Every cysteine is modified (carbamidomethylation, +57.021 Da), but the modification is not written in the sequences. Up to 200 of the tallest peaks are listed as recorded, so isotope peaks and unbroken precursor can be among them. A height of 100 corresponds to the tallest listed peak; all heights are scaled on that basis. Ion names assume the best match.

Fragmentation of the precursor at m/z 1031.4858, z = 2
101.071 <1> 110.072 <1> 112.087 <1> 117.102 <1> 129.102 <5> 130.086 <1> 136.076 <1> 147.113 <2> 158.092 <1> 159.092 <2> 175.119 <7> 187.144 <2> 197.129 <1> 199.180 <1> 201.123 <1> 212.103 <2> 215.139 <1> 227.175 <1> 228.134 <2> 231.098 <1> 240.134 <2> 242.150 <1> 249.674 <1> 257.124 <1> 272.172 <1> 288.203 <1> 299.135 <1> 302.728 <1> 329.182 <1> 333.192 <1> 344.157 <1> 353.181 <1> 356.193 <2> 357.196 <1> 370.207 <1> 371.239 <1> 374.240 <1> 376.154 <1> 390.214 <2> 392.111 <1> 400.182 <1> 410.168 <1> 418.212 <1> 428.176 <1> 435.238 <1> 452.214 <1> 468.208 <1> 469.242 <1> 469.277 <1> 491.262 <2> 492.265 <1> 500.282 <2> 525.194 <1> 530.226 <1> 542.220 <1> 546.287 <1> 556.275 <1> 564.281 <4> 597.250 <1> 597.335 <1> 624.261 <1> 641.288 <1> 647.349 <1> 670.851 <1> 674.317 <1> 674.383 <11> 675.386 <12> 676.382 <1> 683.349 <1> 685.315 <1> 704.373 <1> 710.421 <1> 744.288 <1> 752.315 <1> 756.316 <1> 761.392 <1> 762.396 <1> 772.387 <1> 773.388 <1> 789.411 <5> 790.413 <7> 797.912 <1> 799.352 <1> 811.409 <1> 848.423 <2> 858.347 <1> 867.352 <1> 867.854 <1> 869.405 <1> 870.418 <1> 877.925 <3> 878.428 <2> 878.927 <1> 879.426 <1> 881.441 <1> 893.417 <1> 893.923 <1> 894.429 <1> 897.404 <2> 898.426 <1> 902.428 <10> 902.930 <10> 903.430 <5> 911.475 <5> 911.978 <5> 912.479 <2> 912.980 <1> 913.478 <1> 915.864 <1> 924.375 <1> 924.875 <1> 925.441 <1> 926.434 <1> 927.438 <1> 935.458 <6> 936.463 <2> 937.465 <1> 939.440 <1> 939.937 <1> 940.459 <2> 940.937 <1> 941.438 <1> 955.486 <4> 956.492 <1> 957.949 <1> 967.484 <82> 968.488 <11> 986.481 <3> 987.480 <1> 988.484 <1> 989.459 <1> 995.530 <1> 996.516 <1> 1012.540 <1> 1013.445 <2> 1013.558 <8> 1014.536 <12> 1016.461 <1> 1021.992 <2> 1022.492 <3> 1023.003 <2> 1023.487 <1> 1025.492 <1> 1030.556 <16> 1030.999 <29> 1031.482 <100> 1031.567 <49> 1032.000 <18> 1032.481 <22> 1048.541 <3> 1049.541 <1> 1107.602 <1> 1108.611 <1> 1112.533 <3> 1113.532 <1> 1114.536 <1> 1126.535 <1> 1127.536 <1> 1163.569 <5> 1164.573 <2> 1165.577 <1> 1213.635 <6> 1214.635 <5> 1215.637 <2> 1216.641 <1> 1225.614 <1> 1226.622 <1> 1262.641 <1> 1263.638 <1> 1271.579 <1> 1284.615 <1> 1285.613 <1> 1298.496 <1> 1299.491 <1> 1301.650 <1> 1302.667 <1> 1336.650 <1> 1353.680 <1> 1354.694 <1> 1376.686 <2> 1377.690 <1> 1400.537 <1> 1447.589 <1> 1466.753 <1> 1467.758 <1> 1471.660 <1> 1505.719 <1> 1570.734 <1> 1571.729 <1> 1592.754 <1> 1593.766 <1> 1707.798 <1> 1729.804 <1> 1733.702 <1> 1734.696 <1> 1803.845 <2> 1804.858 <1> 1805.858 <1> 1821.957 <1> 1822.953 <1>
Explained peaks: 147.113: y(1), 333.192: y(2), 390.214: y(3), 491.262: y(4), 647.349: y(6), 704.373: y(7), 761.392: y(8), 848.423: y(9), 935.458: y(10), 1048.541: y(11), 1163.569: y(12), 1262.641: y(13), 1376.686: y(14), 1505.719: y(15), 1592.754: y(16), 1803.845: y(18), 902.428: y(18)(2+), 469.242: b(4), 556.275: b(5), 685.315: b(6), 799.352: b(7), 898.426: b(8), 1013.445: b(9), 1126.535: b(10), 1471.660: b(15), 1570.734: b(16), 957.949: b(19)(2+), 129.102: y(1)-18, 130.086: y(1)-17, 893.417: y(18)-18(2+), 240.134: b(2)-18, 452.214: b(4)-17, 1021.992: prec-18(2+), 1022.492: prec-17(2+), 1030.999: prec(2+), 299.135: int. PNS, 428.176: int. EPNS, 542.220: int. PNSEN, 641.288: int. PNSENV, 159.092: imm(W), 492.265: y(4) iso1, 762.396: y(8) iso1, 893.923: y(18)-18(2+) iso1, 894.429: y(18)-18(2+) iso2, 902.930: y(18)(2+) iso1, 903.430: y(18)(2+) iso2, 936.463: y(10) iso1, 937.465: y(10) iso2, 1049.541: y(11) iso1, 1127.536: b(10) iso1, 1164.573: y(12) iso1, 1165.577: y(12) iso2, 1263.638: y(13) iso1, 1377.690: y(14) iso1, 1571.729: b(16) iso1, 1593.766: y(16) iso1, 1804.858: y(18) iso1, 1805.858: y(18) iso2
Call: KEPNSENVDISSGGGVTGWK selected as M+1, 0.90
Modified residues: none | Cleavages seen: 17 of 19 | From protein: Ras-related protein Rab-10 (RAB10, P61026) | Residues: 177-196 | Species: Homo sapiens | Precursor neutral mass: 2060.957 Da (M+1 peak) | Residues whose order the peaks leave open: K1-E2, P3-N4

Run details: Species: Homo sapiens. MS2 fragmentation method: HCD.